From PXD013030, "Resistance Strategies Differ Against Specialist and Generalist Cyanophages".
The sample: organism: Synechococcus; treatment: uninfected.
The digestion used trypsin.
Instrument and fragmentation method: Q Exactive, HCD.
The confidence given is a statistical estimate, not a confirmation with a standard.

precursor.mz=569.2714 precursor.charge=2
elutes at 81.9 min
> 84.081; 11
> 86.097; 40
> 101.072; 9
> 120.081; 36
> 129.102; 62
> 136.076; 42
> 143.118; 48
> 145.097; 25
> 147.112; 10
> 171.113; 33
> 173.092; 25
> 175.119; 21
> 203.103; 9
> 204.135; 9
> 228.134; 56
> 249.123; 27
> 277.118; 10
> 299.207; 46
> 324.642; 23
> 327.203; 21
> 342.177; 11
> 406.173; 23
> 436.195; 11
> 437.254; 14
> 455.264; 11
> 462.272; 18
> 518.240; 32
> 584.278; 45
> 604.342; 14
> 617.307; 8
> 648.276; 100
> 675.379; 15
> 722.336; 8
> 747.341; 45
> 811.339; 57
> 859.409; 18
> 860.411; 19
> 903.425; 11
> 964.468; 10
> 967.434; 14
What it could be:
* GLGVYPDNM[+15.9949]R [99%]
Modifications: oxidation on M9
Formula: C48H76N14O16S
Theoretical neutral mass: 1136.5284 Da
Error: -0.2 ppm
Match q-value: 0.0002
Measured neutral mass: 1136.528 Da
Order not fixed by the main ion series: G1-L2, P6-D7, N8-M9
What each peak is: 175.119 -> y1, 436.195 -> y3, 648.276 -> y5, 324.642 -> y5++, 811.339 -> y6, 406.173 -> y6++, 967.434 -> y8, 171.113 -> b2, 228.134 -> b3, 327.203 -> b4, 584.278 -> y5-CH4SO, 747.341 -> y6-CH4SO, 903.425 -> y8-CH4SO, 143.118 -> a2, 299.207 -> a4, 86.097 -> imm L/I, 136.076 -> imm Y